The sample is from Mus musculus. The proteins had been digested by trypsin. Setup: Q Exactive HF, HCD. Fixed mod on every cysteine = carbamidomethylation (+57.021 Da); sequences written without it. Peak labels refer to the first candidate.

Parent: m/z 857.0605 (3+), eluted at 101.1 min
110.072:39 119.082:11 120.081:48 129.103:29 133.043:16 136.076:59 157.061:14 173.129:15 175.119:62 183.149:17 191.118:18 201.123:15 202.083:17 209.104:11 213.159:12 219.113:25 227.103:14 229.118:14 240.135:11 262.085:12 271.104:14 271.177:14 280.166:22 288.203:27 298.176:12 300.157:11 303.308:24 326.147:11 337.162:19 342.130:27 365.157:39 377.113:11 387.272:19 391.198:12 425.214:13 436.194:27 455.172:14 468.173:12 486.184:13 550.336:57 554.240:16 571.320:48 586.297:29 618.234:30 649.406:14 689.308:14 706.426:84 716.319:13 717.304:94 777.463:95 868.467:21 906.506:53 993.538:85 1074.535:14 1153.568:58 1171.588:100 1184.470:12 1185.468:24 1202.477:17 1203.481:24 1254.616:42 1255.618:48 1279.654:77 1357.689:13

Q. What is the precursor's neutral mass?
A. The neutral mass is 2568.160 Da, from (m/z − 1.00728) × 3.

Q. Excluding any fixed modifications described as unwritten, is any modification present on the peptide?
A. Yes. What should be reported: deamidation on N2.

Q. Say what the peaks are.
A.
ion	m/z
y1	175.119
y2	288.203
y3	387.272
y4	550.336
y5	649.406
y6	706.426
y7	777.463
y8	906.506
y9	993.538
y10	1153.568
y11	1254.616
b5	618.234
b6	717.304
b11	1202.477
y2-NH3	271.177
b11-H2O	1184.470
a6	689.308
int. SL-CO	173.129
int. SL	201.123
int. AH	209.104
int. VL	213.159
int. PE	227.103
int. TC	262.085
int. PED	342.130
int. CSE	377.113
int. AGVY	391.198
int. N(+0.98)AHM	455.172
int. PEDGS	486.184
immonium H	110.072
immonium C(cam)	133.043
immonium Y	136.076
b11 iso1	1203.481
y11 iso1	1255.618

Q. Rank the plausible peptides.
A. YN(+0.98)AHMVPEDGSLTCSEAGVYVLR - highly likely

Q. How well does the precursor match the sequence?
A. By calculation the m/z is 857.0614, which means an error of -1.1 ppm.

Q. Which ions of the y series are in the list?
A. y1, y2, y3, y4, y5, y6, y7, y8, y9, y10 and y11.

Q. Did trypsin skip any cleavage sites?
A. None were missed.